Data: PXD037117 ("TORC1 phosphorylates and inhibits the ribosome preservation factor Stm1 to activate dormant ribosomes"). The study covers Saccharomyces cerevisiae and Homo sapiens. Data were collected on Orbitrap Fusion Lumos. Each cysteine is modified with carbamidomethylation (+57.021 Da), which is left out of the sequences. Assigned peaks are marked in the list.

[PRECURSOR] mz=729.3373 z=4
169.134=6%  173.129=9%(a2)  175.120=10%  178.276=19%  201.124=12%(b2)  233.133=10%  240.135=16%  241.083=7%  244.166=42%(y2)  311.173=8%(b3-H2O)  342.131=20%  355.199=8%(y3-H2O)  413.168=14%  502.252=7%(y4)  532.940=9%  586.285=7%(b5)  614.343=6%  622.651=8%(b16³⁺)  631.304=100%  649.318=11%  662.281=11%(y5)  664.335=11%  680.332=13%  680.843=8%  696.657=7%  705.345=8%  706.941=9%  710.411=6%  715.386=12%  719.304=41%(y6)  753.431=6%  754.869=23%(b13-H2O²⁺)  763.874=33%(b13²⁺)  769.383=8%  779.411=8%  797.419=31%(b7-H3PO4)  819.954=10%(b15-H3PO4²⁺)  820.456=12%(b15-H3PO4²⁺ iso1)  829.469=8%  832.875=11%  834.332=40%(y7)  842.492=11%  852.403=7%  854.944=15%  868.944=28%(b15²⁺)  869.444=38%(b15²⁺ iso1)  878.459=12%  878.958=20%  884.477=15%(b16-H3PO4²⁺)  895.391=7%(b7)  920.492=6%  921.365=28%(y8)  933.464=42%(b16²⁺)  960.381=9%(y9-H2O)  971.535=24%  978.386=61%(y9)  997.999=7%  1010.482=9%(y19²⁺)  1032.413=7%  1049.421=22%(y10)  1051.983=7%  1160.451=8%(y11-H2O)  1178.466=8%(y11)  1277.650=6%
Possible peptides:
1. VTQQEKT(+79.97)PPPRPSPLEAGSDGCEEPK, 90%
2. VTQQEKTPPPRPS(+79.97)PLEAGSDGCEEPK, 10%
Modifications: phosphorylation on T7 | Calculated monoisotopic mass: 2913.3216 Da | Explained intensity: 55% | Neutral mass: 2913.320 Da | Order taken from the database: V1-T2, Q3-E5, K6-T7, P8-S13, P14-L15, P25-K26